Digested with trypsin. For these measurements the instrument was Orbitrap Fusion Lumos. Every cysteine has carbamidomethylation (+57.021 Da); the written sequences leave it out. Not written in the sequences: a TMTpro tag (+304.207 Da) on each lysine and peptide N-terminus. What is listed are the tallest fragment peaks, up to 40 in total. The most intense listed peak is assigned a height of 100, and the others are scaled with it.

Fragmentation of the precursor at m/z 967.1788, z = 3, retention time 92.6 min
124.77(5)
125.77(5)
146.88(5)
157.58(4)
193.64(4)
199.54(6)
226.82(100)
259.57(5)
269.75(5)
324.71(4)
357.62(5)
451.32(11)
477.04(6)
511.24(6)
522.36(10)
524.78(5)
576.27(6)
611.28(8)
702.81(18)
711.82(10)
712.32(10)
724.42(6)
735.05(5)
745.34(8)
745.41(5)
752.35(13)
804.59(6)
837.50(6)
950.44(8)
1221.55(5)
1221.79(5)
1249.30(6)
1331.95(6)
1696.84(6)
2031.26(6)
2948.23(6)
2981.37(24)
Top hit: NDEGTEAEANSVIALLMLDSAK (prob. 90%)
Formula: C111[13C]14H209N27[15N]4O44S
Matched intensity: 13%
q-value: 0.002
Order not shown by the fragments: N1-E6, A7-A9, N10-M17, D19-S20
Fragment assignments:
124.77(5) none
125.77(5) none
146.88(5) none
157.58(4) none
193.64(4) none
199.54(6) none
226.82(100) none
259.57(5) none
269.75(5) none
324.71(4) none
357.62(5) none
451.32(11) y1
477.04(6) none
511.24(6) none
522.36(10) y2
524.78(5) none
576.27(6) none
611.28(8) none
702.81(18) none
711.82(10) none
712.32(10) none
724.42(6) y4
735.05(5) none
745.34(8) none
745.41(5) none
752.35(13) none
804.59(6) none
837.50(6) y5
950.44(8) b6
1221.55(5) b9
1221.79(5) none
1249.30(6) none
1331.95(6) none
1696.84(6) none
2031.26(6) none
2948.23(6) none
2981.37(24) none